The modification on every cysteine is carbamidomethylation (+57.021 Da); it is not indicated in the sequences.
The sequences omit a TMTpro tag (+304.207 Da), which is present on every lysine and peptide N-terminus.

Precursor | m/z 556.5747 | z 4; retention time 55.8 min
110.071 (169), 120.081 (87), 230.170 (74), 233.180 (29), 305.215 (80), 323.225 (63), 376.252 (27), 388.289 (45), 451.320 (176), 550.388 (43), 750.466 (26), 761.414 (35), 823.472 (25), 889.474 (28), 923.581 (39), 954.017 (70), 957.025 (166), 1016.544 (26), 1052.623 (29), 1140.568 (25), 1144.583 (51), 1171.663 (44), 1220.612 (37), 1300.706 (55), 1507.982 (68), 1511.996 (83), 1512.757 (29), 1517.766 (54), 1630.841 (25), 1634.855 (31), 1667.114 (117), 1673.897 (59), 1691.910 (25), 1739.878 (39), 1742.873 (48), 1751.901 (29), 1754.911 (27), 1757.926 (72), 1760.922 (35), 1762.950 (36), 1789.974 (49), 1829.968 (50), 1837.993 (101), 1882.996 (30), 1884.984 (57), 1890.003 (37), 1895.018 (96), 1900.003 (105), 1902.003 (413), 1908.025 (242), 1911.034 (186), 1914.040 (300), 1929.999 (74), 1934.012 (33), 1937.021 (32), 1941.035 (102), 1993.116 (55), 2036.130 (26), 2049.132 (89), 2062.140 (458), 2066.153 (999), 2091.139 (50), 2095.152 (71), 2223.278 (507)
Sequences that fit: unidentified
Neutral mass: 2222.270 Da

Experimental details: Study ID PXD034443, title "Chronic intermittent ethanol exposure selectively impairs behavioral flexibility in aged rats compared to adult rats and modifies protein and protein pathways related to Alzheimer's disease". The sample originates from Rattus norvegicus. Sample conditions: material: hippocampus; time: young adult (8 weeks old at start); tmt mix: ethanol gavage and water gavage rats; fraction: 1. The peptides come from proteins digested with trypsin. MS/MS acquired on Q Exactive HF.